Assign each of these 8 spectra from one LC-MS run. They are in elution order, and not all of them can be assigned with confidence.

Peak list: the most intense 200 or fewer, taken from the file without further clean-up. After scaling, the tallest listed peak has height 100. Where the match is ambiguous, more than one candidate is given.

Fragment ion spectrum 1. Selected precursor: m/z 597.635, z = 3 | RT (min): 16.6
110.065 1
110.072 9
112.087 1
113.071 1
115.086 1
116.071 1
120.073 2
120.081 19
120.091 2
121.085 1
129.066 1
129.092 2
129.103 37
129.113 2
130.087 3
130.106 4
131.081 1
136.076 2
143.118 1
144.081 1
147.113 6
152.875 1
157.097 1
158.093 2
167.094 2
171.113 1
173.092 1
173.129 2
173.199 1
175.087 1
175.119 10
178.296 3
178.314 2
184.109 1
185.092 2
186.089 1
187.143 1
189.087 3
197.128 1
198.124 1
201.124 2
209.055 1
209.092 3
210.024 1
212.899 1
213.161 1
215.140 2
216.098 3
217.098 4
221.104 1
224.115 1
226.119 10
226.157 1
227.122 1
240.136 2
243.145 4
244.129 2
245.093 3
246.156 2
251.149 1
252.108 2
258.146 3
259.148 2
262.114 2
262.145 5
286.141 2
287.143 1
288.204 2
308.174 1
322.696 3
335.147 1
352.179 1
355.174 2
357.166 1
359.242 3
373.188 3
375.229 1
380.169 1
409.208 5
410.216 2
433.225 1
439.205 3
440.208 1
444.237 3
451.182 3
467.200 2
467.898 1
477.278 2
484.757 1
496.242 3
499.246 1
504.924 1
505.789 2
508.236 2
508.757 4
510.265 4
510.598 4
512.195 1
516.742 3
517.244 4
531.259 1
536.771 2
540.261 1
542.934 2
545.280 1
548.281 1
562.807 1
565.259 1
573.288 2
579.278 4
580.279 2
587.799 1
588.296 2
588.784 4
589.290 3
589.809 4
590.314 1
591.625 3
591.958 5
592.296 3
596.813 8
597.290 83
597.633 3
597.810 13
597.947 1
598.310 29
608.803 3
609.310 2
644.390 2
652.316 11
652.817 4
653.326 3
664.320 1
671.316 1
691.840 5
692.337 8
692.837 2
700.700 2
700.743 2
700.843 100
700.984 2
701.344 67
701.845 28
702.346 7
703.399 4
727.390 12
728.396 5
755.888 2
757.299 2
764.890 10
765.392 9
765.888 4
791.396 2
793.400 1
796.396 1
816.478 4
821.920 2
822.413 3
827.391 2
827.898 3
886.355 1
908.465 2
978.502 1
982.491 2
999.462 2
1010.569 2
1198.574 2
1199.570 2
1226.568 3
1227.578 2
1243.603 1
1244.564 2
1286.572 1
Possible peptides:
1. FNKPSAEEQDREALR selected as M+1 | almost certain, 99%
Molecular formula: C75H120N24O27
Marked peaks: [(112.087, "imm(R-NH3)"), (120.081, "imm(F)"), (121.085, "imm(F) M+1"), (129.113, "imm(R)"), (157.097, "int. PS-CO"), (158.093, "y1-NH3"), (175.119, "y1"), (185.092, "int. PS"), (226.157, "int. KP"), (243.145, "int. NK"), (245.093, "b2-NH3"), (262.114, "b2"), (288.204, "y2"), (322.696, "y5++"), (359.242, "y3"), (373.188, "b3-NH3"), (444.237, "y7++"), (508.757, "y8++"), (510.265, "y13+++"), (510.598, "y13+++ M+1"), (548.281, "y14+++"), (573.288, "y9++"), (591.625, "parent-NH3+++"), (591.958, "parent-NH3+++ M+1"), (592.296, "parent-NH3+++ M+2"), (608.803, "y10++"), (609.310, "y10++ M+1"), (644.390, "y5"), (652.316, "y11++"), (652.817, "y11++ M+1"), (691.840, "y12-H2O++"), (692.337, "y12-NH3++"), (692.837, "y12-NH3++ M+1"), (700.843, "y12++"), (701.344, "y12++ M+1"), (701.845, "y12++ M+2"), (702.346, "y12++ M+3"), (755.888, "y13-H2O++"), (764.890, "y13++"), (765.392, "y13++ M+1"), (765.888, "y13++ M+2"), (821.920, "y14++"), (1198.574, "y10-H2O"), (1199.570, "y10-NH3")]

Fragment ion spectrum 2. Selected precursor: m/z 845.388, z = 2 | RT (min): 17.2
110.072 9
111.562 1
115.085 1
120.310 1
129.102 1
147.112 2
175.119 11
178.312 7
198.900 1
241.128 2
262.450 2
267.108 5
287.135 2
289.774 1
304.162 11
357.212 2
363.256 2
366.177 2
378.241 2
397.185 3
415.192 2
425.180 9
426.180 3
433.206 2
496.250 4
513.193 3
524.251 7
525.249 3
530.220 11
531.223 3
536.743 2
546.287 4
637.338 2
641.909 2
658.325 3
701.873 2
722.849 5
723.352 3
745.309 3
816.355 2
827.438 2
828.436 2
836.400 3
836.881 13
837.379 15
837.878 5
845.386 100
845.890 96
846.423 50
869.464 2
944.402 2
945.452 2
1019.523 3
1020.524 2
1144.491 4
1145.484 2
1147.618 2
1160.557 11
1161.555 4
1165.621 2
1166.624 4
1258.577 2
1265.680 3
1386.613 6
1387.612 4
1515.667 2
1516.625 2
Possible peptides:
1. REEDSQAQAEVE(+14.02)ER | more likely than not, 80%
Marked peaks: [(175.119, "y1"), (287.135, "y2-NH3"), (304.162, "y2"), (397.185, "b3-H2O"), (415.192, "b3"), (513.193, "b4-NH3"), (530.220, "b4"), (531.223, "b4 M+1"), (546.287, "y4"), (745.309, "b6"), (816.355, "b7"), (836.881, "parent-NH3++"), (837.379, "parent-NH3++ M+1"), (837.878, "parent-NH3++ M+2"), (845.386, "parent++"), (845.890, "parent++ M+1"), (944.402, "b8"), (945.452, "y8"), (1144.491, "b10"), (1160.557, "y10"), (1161.555, "y10 M+1"), (1386.613, "b12"), (1387.612, "b12 M+1"), (1515.667, "b13"), (1516.625, "y13-NH3")]

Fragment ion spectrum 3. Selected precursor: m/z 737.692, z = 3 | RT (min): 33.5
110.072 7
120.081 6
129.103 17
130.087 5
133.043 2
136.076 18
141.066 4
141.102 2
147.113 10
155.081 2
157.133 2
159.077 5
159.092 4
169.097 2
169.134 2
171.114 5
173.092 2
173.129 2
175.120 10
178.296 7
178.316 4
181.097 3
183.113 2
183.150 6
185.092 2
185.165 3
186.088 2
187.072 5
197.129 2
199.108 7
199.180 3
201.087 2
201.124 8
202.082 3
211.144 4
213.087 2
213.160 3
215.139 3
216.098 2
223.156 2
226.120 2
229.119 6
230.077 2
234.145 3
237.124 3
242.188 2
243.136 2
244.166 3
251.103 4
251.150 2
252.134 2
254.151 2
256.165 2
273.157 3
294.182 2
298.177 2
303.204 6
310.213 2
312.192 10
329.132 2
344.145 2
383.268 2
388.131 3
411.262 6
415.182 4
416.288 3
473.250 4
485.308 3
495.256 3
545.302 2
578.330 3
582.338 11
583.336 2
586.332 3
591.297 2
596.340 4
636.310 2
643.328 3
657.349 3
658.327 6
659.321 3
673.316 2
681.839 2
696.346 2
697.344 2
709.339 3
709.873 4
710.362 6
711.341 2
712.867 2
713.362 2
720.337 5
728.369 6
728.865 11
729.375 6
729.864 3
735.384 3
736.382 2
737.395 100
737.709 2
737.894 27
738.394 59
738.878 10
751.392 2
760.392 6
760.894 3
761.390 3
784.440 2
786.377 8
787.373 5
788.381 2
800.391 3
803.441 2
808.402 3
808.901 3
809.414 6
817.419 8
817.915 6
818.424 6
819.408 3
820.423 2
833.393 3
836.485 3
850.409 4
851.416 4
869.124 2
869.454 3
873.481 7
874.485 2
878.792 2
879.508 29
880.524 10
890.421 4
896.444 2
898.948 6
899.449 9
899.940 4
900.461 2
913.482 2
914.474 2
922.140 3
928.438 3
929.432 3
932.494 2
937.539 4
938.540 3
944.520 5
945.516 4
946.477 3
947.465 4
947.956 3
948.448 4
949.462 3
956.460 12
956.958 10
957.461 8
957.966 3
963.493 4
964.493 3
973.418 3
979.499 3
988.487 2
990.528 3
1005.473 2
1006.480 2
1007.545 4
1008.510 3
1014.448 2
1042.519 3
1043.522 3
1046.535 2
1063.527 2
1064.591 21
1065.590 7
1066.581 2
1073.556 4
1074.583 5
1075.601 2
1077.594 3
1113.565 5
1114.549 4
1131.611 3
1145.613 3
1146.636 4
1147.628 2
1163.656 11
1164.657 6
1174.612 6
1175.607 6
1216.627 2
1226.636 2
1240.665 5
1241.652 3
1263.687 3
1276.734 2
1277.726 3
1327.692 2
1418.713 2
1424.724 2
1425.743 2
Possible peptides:
1. ADIDYNTSEAH(+57.02)TTYGVIGVK | about even, 55%
2. ADIDYNTSE(+57.02)AHTTYGVIGVK | less likely, 20%
The peaks do not settle the modification site.
Marked peaks under the best match: [(110.072, "imm(H)"), (129.103, "y1-H2O"), (130.087, "y1-NH3"), (136.076, "imm(Y)"), (147.113, "y1"), (159.077, "a2"), (187.072, "b2"), (303.204, "y3"), (344.145, "int. DID"), (415.182, "b4"), (416.288, "y4"), (657.349, "y12-H2O++"), (709.873, "y13++"), (751.392, "y14-H2O++"), (760.392, "y14++"), (760.894, "y14++ M+1"), (761.390, "y14++ M+2"), (808.402, "y15-H2O++"), (808.901, "y15-NH3++"), (817.419, "y15++"), (817.915, "y15++ M+1"), (818.424, "y15++ M+2"), (836.485, "y8"), (898.948, "y16++"), (899.449, "y16++ M+1"), (937.539, "y9"), (938.540, "y9 M+1"), (956.460, "y17++"), (956.958, "y17++ M+1"), (957.461, "y17++ M+2"), (957.966, "y17++ M+3"), (1131.611, "y10")]

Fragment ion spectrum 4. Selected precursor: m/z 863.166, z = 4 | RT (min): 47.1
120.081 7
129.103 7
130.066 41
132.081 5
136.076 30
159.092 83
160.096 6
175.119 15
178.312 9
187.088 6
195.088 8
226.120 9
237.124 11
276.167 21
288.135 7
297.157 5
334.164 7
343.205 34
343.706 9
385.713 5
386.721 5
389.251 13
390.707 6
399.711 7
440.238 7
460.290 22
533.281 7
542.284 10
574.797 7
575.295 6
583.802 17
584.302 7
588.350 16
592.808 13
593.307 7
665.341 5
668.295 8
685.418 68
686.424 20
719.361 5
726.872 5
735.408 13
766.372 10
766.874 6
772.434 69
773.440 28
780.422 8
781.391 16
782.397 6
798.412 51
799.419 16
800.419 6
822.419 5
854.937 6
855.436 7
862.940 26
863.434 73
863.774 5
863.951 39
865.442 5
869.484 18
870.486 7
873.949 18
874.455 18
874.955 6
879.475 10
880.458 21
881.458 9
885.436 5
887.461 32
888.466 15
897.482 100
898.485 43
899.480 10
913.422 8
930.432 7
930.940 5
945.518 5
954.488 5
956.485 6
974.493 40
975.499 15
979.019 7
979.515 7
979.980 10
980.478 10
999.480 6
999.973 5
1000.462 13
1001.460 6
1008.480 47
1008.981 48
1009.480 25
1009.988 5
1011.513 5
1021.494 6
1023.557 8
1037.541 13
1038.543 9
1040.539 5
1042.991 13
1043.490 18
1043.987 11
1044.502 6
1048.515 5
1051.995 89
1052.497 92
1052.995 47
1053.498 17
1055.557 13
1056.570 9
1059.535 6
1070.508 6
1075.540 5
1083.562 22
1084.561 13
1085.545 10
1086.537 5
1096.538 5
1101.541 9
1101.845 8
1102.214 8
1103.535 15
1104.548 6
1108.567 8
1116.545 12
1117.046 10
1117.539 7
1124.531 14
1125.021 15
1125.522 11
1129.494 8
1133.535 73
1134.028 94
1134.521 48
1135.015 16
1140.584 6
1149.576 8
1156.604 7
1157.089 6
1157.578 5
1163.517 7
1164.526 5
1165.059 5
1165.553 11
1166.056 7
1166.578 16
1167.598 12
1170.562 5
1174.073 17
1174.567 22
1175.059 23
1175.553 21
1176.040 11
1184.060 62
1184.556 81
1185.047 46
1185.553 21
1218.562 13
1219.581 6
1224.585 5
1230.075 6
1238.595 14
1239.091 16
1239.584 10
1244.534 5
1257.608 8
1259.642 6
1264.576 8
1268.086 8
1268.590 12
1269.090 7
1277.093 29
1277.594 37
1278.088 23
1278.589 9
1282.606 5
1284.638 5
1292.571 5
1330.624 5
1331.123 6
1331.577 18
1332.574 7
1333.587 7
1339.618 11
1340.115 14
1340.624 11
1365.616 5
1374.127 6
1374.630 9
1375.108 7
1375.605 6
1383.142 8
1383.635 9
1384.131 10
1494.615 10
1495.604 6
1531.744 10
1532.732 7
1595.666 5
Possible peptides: no peptide assigned

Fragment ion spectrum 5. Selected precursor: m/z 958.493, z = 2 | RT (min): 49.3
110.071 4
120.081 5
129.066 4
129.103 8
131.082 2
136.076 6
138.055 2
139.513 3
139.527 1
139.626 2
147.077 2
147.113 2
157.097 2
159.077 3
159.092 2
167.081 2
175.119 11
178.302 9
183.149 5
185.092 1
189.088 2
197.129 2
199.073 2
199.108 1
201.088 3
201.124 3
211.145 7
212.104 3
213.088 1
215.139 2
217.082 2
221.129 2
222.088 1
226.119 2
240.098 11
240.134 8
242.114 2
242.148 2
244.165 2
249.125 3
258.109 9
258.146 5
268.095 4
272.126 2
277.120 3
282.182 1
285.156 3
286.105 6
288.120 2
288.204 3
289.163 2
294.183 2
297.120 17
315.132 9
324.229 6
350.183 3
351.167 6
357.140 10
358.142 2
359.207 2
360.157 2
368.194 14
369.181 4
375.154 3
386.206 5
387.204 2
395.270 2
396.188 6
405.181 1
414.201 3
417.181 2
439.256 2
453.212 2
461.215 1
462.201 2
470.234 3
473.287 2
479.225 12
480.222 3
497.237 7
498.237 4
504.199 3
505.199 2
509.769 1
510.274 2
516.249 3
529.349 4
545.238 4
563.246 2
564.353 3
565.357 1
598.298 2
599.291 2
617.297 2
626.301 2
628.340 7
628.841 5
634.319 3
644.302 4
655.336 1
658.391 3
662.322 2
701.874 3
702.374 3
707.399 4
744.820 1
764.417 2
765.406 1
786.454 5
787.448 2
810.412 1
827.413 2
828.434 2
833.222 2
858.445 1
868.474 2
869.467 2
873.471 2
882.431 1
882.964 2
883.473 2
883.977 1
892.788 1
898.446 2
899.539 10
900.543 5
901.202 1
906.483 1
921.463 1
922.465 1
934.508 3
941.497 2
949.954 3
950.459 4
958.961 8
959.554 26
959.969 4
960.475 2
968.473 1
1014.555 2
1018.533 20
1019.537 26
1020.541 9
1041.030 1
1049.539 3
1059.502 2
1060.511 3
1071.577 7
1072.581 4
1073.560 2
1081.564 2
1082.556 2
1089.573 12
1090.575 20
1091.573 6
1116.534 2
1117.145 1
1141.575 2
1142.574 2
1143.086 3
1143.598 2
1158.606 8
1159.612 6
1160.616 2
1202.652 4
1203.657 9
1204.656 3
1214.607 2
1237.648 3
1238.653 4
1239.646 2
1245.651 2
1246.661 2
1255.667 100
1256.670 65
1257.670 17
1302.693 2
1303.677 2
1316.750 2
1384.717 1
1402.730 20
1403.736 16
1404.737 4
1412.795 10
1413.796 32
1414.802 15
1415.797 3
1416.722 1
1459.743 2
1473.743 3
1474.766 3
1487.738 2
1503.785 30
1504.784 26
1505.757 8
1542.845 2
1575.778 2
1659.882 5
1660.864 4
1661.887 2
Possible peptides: unidentified

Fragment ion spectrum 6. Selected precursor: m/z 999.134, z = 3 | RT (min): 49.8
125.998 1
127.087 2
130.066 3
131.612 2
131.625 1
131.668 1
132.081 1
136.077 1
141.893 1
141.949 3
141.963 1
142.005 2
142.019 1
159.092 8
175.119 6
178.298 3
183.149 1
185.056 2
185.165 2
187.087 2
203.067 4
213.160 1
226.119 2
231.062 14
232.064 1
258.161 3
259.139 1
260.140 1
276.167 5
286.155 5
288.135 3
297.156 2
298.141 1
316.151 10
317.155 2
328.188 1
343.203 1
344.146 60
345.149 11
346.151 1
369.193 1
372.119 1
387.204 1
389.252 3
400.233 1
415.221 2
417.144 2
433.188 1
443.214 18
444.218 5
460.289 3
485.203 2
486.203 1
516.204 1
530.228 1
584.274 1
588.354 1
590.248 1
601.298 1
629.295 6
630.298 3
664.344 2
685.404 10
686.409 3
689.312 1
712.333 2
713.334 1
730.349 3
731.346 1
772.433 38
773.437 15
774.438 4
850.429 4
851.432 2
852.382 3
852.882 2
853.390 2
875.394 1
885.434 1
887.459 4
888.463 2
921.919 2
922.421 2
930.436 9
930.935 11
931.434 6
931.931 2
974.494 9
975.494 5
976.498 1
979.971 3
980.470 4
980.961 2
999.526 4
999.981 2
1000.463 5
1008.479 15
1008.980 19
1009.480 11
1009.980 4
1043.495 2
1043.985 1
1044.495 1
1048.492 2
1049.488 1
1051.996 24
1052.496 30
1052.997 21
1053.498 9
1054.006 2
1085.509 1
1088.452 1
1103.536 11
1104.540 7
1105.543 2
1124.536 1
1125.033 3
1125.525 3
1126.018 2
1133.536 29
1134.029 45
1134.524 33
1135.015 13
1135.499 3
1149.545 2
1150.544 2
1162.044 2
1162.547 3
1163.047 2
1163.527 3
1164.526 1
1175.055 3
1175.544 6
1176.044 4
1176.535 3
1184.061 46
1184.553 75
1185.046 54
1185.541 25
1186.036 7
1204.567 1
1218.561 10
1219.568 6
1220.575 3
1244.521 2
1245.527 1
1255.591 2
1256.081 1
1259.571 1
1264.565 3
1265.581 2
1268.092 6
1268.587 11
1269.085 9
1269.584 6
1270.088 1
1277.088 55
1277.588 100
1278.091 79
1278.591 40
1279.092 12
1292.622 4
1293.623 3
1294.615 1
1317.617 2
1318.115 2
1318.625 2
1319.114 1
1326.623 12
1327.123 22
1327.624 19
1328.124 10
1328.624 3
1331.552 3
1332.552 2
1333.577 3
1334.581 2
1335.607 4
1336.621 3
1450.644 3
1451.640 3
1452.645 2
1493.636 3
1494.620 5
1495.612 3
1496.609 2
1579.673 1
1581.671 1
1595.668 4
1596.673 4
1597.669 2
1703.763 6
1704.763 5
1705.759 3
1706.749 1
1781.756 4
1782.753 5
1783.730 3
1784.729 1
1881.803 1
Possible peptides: not identified

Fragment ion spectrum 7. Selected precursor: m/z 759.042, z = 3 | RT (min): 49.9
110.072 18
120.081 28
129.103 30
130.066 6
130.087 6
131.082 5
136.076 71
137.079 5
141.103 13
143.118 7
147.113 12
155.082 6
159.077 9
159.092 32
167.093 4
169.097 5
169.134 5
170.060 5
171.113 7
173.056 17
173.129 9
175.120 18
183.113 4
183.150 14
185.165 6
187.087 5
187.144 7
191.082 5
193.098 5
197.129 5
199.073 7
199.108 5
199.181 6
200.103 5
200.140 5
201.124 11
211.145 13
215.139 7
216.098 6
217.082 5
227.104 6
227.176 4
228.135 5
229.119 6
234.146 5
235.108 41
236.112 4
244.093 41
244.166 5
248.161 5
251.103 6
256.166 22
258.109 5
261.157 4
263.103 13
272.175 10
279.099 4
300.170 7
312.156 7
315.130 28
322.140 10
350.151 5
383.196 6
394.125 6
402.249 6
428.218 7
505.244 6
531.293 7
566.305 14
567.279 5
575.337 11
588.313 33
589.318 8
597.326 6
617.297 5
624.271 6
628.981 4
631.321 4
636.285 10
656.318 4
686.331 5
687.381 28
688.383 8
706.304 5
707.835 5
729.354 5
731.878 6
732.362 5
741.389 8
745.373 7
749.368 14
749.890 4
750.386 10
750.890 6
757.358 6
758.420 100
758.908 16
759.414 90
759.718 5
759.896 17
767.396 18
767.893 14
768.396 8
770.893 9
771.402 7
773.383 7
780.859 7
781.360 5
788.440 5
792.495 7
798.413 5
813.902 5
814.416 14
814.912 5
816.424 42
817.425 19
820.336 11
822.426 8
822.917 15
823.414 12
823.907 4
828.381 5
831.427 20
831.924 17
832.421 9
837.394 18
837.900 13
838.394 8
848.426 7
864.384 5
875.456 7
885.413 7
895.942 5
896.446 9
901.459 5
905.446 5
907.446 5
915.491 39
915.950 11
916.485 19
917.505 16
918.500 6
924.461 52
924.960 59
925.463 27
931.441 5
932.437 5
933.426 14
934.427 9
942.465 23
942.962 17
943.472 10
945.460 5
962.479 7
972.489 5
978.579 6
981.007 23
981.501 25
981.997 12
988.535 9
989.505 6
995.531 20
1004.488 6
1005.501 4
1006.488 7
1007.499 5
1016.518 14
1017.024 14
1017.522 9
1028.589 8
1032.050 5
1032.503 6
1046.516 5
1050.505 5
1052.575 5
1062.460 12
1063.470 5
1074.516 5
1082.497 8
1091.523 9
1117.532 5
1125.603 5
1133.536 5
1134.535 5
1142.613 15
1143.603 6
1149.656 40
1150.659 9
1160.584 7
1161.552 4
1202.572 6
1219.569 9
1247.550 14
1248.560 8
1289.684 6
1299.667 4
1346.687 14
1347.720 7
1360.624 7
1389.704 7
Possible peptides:
1. DGAALGYSH(+57.02)GFNIVEVGEQVR | highly likely, 85%
Molecular formula: C99H151N29O33
Marked peaks: [(110.072, "imm(H)"), (120.081, "imm(F)"), (136.076, "imm(Y)"), (137.079, "imm(Y) M+1"), (143.118, "int. LG-CO"), (171.113, "int. LG"), (173.056, "b2"), (175.120, "y1"), (200.103, "int. GAA"), (200.140, "int. NI-CO"), (201.124, "int. VE-CO"), (216.098, "a3"), (228.135, "int. NI"), (229.119, "int. VE"), (244.093, "b3"), (251.103, "int. YS"), (256.166, "int. AAL"), (258.109, "int. EQ"), (315.130, "b4"), (402.249, "y3"), (428.218, "b5"), (531.293, "y4"), (588.313, "y5"), (589.318, "y5 M+1"), (624.271, "b12++"), (687.381, "y6"), (688.383, "y6 M+1"), (770.893, "y13++"), (771.402, "y13++ M+1"), (798.413, "y7-H2O"), (814.416, "y14++"), (814.912, "y14++ M+1"), (816.424, "y7"), (817.425, "y7 M+1"), (895.942, "y15++"), (896.446, "y15++ M+1"), (915.491, "y8"), (915.950, "y16-NH3++"), (924.461, "y16++"), (924.960, "y16++ M+1"), (925.463, "y16++ M+2"), (972.489, "y17-NH3++"), (981.007, "y17++"), (981.501, "y17++ M+1"), (981.997, "y17++ M+2"), (1016.518, "y18++"), (1017.024, "y18++ M+1"), (1017.522, "y18++ M+2"), (1028.589, "y9"), (1125.603, "y10-NH3"), (1142.613, "y10"), (1247.550, "b12"), (1248.560, "b12 M+1"), (1289.684, "y11"), (1346.687, "y12"), (1360.624, "b13")]

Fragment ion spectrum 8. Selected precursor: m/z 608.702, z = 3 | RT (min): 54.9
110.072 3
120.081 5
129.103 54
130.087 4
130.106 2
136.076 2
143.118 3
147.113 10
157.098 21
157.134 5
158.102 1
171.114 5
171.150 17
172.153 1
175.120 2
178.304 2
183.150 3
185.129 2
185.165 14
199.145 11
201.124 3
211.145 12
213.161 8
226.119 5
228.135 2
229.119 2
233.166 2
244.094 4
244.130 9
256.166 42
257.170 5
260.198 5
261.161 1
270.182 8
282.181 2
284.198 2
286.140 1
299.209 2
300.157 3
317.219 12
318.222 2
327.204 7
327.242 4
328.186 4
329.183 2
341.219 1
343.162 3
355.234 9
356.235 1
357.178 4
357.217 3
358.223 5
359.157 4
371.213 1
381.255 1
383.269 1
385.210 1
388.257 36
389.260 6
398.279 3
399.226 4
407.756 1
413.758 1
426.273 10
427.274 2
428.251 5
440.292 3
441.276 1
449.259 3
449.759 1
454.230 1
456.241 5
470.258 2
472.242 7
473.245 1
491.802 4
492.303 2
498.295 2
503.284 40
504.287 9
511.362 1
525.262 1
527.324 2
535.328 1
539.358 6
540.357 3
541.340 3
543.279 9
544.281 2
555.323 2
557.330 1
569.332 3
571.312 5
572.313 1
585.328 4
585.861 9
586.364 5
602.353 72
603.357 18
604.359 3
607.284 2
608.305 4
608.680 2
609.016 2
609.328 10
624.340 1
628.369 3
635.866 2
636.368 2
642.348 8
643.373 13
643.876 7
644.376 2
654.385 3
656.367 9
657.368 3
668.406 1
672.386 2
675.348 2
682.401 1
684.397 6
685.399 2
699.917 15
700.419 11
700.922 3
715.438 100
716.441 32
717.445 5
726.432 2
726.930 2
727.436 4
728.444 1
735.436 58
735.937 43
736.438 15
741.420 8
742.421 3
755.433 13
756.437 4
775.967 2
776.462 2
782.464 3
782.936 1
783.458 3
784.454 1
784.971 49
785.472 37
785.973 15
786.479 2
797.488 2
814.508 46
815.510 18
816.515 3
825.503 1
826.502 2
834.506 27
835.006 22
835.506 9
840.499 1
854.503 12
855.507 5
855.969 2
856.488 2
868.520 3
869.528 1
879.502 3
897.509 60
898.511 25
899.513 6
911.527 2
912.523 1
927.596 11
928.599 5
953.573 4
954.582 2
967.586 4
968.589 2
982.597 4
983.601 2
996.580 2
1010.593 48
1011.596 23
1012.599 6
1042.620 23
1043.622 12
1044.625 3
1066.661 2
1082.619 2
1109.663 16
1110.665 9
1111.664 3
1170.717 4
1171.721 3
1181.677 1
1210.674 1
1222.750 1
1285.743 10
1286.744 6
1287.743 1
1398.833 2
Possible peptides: unassigned

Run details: Digestion enzyme: trypsin. Instrument: Orbitrap Fusion Lumos (fragmentation by HCD).